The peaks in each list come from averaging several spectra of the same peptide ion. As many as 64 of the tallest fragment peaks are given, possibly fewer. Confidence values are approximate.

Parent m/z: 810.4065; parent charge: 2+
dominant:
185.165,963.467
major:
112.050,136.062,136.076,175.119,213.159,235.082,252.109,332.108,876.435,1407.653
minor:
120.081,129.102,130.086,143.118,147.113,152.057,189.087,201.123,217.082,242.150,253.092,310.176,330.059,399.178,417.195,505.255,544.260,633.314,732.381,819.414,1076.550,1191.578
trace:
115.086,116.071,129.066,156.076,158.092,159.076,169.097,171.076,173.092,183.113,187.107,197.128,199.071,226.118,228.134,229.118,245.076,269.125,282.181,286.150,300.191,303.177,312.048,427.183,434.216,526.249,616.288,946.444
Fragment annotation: 175.119 is y1+, 303.177 is y2+, 434.216 is y3+, 505.255 is y4+, 633.314 is y5+, 732.381 is y6+, 819.414 is y7+, 876.435 is y8+, 963.467 is y9+, 1076.550 is y10+, 1191.578 is y11+, 1407.653 is y13+, 213.159 is b2+, 300.191 is b3+, 544.260 is b5+, 158.092 is y1-NH3+, 286.150 is y2-NH3+, 417.195 is y3-NH3+, 616.288 is y5-NH3+, 946.444 is y9-NH3+, 282.181 is b3-H2O+, 526.249 is b5-H2O+, 185.165 is a2+, 169.097 is internal-SV-H2O, 183.113 is internal-IS-H2O, 187.107 is internal-SV, 189.087 is internal-SE-CO, 199.071 is internal-SE-H2O, 201.123 is internal-IS, 217.082 is internal-SE, 228.134 is internal-VQ, 229.118 is internal-DI, 245.076 is internal-ED, 332.108 is internal-SED
Suggested sequence: VISEDISGSVQAMQR
Estimated confidence: secure
Chemical formula: C66H114N20O25S | Share of listed intensity explained: 59% | Backbone bonds with an ion: 13 of 14 | Order not shown by the fragments: V1-I2

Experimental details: The sample was prepared from Escherichia coli. The peptide ions were fragmented by HCD.